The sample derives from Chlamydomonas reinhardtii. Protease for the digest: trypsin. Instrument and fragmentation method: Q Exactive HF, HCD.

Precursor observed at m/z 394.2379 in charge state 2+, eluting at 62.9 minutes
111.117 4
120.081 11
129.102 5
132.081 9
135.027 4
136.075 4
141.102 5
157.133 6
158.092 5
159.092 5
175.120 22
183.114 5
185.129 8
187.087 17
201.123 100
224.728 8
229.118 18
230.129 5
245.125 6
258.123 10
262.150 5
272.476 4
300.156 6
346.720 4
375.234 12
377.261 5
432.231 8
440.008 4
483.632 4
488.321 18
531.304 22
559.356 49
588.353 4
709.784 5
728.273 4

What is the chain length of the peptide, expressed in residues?
7 amino acid residues.

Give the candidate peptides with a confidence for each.
  DLALLSR (0.98)

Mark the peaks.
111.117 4 ?
120.081 11 ?
129.102 5 ?
132.081 9 ?
135.027 4 ?
136.075 4 ?
141.102 5 ?
157.133 6 int(LA-28)
158.092 5 y1-17
159.092 5 ?
175.120 22 y1
183.114 5 ?
185.129 8 int(LA)
187.087 17 ?
201.123 100 a2
224.728 8 ?
229.118 18 b2
230.129 5 ?
245.125 6 y2-17
258.123 10 ?
262.150 5 y2
272.476 4 ?
300.156 6 b3
346.720 4 ?
375.234 12 y3
377.261 5 ?
432.231 8 ?
440.008 4 ?
483.632 4 ?
488.321 18 y4
531.304 22 ?
559.356 49 y5
588.353 4 ?
709.784 5 ?
728.273 4 ?

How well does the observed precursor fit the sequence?
m/z calculated: 394.2373. Resulting error: +1.6 ppm.

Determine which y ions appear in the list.
y1, y2, y3, y4 and y5.

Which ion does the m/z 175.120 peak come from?
The peak at m/z 175.120 is y1: the last residue (R), charge 1+.